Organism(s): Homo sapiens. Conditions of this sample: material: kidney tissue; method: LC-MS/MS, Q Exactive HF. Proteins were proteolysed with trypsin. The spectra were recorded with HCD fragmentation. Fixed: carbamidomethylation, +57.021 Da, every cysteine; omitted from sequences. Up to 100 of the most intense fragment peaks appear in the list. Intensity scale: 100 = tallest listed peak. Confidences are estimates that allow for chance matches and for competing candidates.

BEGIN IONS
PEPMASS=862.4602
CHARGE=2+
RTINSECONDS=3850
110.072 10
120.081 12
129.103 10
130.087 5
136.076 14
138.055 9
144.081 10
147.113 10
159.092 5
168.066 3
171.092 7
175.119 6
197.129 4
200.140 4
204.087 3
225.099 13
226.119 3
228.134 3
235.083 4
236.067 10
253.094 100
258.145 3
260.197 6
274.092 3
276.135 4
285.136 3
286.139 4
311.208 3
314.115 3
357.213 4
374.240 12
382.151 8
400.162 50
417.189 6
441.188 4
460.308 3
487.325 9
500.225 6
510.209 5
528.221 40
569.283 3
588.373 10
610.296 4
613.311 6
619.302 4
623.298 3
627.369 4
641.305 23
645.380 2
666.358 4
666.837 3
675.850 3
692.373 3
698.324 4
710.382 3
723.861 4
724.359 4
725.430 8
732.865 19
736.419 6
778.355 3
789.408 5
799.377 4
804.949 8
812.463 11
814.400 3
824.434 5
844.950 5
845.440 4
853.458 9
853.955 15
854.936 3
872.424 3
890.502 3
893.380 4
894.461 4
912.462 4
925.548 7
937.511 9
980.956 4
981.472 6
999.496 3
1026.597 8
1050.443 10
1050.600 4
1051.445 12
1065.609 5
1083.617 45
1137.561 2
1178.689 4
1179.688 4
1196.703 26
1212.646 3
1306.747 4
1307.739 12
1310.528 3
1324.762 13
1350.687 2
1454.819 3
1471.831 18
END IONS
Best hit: DHFQLGTLSHTLNIK (0.99)
Modifications: none; Precursor error: +0.3 ppm; Share of listed intensity explained: 75%; Backbone bonds with an ion: 14 of 14; Protein match: AP-3 complex subunit beta-1 (AP3B1, O00203); Species: Homo sapiens; Precursor neutral mass: 1722.906 Da; Residues whose order the peaks leave open: none
Peak labels:
- 110.072: immonium H
- 120.081: immonium F
- 129.103: y1-H2O
- 130.087: y1-NH3
- 147.113: y1
- 200.140: int(LN-CO)
- 225.099: a2
- 228.134: int(LN)
- 235.083: b2-H2O
- 253.094: b2
- 260.197: y2
- 276.135: int(FQ)
- 285.136: int(HF)
- 357.213: y3-NH3
- 374.240: y3
- 382.151: b3-H2O
- 400.162: b3
- 487.325: y4
- 500.225: a4
- 510.209: b4-H2O
- 528.221: b4
- 588.373: y5
- 610.296: b11-H2O²⁺
- 613.311: a5
- 619.302: b11²⁺
- 623.298: b5-H2O
- 641.305: b5
- 666.837: b12-H2O²⁺
- 675.850: b12²⁺
- 698.324: b6
- 723.861: b13-H2O²⁺
- 724.359: b13-NH3²⁺
- 725.430: y6
- 732.865: b13²⁺
- 736.419: y13²⁺
- 789.408: b14²⁺
- 799.377: b7
- 804.949: y14²⁺
- 812.463: y7
- 853.458: precursor-H2O²⁺
- 853.955: precursor-NH3²⁺
- 912.462: b8
- 925.548: y8
- 981.472: b9-H2O
- 999.496: b9
- 1026.597: y9
- 1065.609: y10-H2O
- 1083.617: y10
- 1178.689: y11-H2O
- 1179.688: y11-H2O M+1
- 1196.703: y11
- 1306.747: y12-H2O
- 1307.739: y12-NH3
- 1324.762: y12
- 1350.687: b12
- 1471.831: y13